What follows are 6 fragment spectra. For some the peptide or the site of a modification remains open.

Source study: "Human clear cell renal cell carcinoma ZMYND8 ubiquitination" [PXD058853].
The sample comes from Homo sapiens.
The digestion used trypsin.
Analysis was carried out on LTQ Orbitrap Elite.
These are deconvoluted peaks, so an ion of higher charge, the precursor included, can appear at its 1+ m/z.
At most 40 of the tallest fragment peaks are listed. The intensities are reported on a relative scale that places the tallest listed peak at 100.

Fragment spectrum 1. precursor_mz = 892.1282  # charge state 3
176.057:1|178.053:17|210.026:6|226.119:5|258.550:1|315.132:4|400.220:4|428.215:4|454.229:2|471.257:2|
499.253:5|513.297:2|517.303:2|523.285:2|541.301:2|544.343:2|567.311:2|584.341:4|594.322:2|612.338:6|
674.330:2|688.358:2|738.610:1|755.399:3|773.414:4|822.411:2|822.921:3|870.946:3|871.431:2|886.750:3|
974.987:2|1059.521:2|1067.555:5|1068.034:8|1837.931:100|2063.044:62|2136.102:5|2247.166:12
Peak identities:
| m/z | ion |
|---|---|
| 400.220 | y_9^2 |
| 822.411 | y_16^2 |
| 870.946 | y_17^2 +P |
| 1837.931 | y_18 +P |
| 2063.044 | y_20 +PQ |
| 1067.555 | y_21^2 +A |
| 2247.166 | y_22 +L |
| 315.132 | b_4 |
| 428.215 | b_5 +I |
| 541.301 | b_6 +L |
| 612.338 | b_7 +A |
| 471.257 | y_6-H2O |
| 974.987 | y_19-NH3^2 |
| 523.285 | b_6-H2O |
| 594.322 | b_7-H2O |
| 584.341 | a_7 |
| 226.119 | PQ internal |
| 822.921 | y_16^2 M+1 |
Leading candidate: GAEGILAPQPPPPQQHQERPGAAAIGS, probability 90%

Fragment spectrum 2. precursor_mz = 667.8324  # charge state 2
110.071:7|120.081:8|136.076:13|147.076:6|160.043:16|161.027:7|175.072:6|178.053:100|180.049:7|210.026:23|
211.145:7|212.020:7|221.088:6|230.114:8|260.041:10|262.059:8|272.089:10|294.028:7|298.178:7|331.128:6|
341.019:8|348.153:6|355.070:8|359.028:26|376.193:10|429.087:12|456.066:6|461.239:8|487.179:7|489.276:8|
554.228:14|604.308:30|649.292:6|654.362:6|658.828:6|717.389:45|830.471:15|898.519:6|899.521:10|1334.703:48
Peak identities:
| m/z | ion |
|---|---|
| 376.193 | y_3 +SNR |
| 489.276 | y_4 +L |
| 604.308 | y_5 +D |
| 717.389 | y_6 +L |
| 830.471 | y_7 +I |
| 175.072 | b_2 +SS |
| 272.089 | b_3-H2O |
| 487.179 | b_5-H2O |
| 147.076 | a_2 |
| 658.828 | precursor-H2O^2 |
Leading candidate: SSDSQILDLSNR, probability 99%

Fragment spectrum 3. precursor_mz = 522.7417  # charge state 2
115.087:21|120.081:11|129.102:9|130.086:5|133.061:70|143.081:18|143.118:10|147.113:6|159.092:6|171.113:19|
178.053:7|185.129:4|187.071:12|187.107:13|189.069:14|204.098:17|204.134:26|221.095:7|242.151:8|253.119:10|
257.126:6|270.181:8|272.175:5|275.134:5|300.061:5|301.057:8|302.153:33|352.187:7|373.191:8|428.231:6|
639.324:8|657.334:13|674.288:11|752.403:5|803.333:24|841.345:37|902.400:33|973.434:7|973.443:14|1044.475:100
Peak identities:
| m/z | ion |
|---|---|
| 147.113 | y_1 +K |
| 204.134 | y_2 +G |
| 674.288 | y_5 +WFD(+21.98) |
| 803.333 | y_6 +E |
| 902.400 | y_7 +V |
| 973.443 | y_8 +A |
| 143.081 | b_2 +AA |
| 242.151 | b_3 +V |
| 841.345 | b_7 |
| 129.102 | y_1-H2O |
| 130.086 | y_1-NH3 |
| 187.107 | y_2-NH3 |
| 115.087 | a_2 |
| 1044.475 | precursor |
| 120.081 | immonium F |
| 159.092 | immonium W |
Leading candidate: AAVEWFDGK with a sodium ion in place of a proton (+21.982 Da) (unlocalised), probability 90%

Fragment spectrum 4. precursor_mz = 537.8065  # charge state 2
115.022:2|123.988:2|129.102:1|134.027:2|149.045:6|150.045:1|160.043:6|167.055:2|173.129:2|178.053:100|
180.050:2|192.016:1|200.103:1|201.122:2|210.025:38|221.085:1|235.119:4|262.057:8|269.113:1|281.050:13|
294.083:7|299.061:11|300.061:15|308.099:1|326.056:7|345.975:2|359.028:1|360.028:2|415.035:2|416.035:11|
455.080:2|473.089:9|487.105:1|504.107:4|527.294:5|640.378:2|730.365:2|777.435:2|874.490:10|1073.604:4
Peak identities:
| m/z | ion |
|---|---|
| 527.294 | y_5 |
| 640.378 | y_6 +L |
| 777.435 | y_7 +H |
| 874.490 | y_8 +P |
| 201.122 | b_2 +SL |
| 173.129 | a_2 |
Leading candidate: SLPHLPGTPR, probability 65%; else LSPHVLGHSK, probability 5%; else something unlisted, probability 30%
Another sequence also explains some of the peaks.

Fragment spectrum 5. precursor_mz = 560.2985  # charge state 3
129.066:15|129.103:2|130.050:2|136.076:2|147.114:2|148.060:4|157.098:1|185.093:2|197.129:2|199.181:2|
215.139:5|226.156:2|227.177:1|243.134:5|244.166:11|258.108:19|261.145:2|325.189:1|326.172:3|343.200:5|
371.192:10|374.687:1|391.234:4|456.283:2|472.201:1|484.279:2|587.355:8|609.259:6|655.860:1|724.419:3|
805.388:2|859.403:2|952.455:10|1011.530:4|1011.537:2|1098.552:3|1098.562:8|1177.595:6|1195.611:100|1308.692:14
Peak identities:
| m/z | ion |
|---|---|
| 147.114 | y_1 +K |
| 244.166 | y_2 +P |
| 391.234 | y_3 +F |
| 587.355 | y_5 +PV |
| 724.419 | y_6 +H |
| 1011.530 | y_9 +GTE |
| 1098.562 | y_10 +S |
| 1195.611 | y_11 +P |
| 1308.692 | y_12 +I |
| 129.066 | b_2 +GA |
| 258.108 | b_3 +E |
| 371.192 | b_4 +I |
| 484.279 | b_5 +I |
| 129.103 | y_1-H2O |
| 226.156 | y_2-H2O |
| 1177.595 | y_11-H2O |
| 343.200 | a_4 |
| 456.283 | a_5 |
| 157.098 | PS-CO internal |
| 185.093 | PS internal |
| 197.129 | PV internal |
| 199.181 | II-CO internal |
| 215.139 | EI-CO internal |
| 227.177 | II internal |
| 243.134 | EI internal |
| 472.201 | PSGTE internal |
| 609.259 | PSGTEH internal |
Leading candidate: GAEIIPSGTEHPVFPK, probability 99%

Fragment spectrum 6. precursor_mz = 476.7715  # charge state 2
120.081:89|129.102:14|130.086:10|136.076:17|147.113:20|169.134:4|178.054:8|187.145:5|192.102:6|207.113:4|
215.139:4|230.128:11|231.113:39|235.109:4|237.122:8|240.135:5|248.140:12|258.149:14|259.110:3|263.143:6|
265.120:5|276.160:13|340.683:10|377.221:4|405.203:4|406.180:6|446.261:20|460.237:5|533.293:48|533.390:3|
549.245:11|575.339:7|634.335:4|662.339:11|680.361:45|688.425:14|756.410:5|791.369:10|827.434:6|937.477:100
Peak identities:
| m/z | ion |
|---|---|
| 147.113 | y_1 +K |
| 575.339 | y_5 |
| 688.425 | y_6 +L |
| 265.120 | b_2 +YT |
| 129.102 | y_1-H2O |
| 130.086 | y_1-NH3 |
| 230.128 | y_4-NH3^2 |
| 237.122 | a_2 |
| 136.076 | immonium Y |
Leading candidate: YTLVITDK, probability 60%; else something unlisted, probability 40%